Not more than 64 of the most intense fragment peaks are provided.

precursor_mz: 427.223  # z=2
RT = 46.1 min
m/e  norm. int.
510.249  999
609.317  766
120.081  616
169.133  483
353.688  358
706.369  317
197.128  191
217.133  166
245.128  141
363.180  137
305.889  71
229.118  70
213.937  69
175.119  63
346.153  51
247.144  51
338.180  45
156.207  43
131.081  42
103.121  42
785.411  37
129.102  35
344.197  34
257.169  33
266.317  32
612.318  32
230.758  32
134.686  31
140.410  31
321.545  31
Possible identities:
#1 FPVFMGR | 99%
Mods: none
Calculated monoisotopic mass: 852.4316 Da
Protein match: Plasma protease C1 inhibitor (SERPING1, P05155)
Taxon: Homo sapiens
Precursor neutral mass: 852.431 Da
Residues the ladder does not order: M5-G6
Peak identities: imm. F 120.081; internal PV-CO 169.133; y1 175.119; internal PV 197.128; a2 217.133; b2 245.128; internal VF 247.144; b3 344.197; y3-NH3 346.153; y6²⁺ 353.688; y3 363.180; y4 510.249; y5 609.317; y6 706.369

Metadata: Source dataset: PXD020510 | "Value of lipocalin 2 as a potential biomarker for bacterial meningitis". The sample was sourced from Homo sapiens. Sample conditions: material: cerebrospinal fluid. The sample was digested using trypsin. Instrument = Q Exactive HF.